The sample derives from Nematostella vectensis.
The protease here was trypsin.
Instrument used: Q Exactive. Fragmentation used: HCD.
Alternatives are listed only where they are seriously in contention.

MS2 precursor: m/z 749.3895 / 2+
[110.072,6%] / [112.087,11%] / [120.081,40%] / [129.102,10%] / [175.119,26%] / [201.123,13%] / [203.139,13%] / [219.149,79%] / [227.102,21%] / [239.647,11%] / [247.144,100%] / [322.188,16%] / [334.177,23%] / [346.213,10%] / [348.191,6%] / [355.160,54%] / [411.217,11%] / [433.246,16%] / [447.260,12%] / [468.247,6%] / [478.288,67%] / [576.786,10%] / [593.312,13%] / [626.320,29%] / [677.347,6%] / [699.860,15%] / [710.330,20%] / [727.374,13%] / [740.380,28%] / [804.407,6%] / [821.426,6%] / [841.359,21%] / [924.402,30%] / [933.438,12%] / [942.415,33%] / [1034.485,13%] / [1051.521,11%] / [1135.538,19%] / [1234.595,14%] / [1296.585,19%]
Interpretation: VFVTTEVEDRFR
Match probability: 0.99
Alternative assignments: none in contention
Modifications: none | Elemental formula: C67H104N18O21 | Precursor error: +1.4 ppm | Intensity explained: 64% | Bonds covered: 9 of 11 | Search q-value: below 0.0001 | Protein match: Calponin-homology (CH) domain-containing protein (NEMVEDRAFT_v1g239614, A7RNL3) | Protein positions: 3072-3083 | Species: Nematostella vectensis
Peaks accounted for: 112.087 imm R-17, 120.081 imm F, 175.119 y1, 201.123 int VT, 219.149 a2, 247.144 b2, 322.188 y2, 346.213 b3, 348.191 int FVT, 411.217 y6^2+, 447.260 b4, 478.288 y3, 576.786 y9^2+, 593.312 y4, 626.320 y10^2+, 677.347 b6, 699.860 y11^2+, 740.380 p-18^2+, 804.407 y6-17, 821.426 y6, 933.438 y7-17, 1034.485 y8-17, 1051.521 y8, 1135.538 y9-17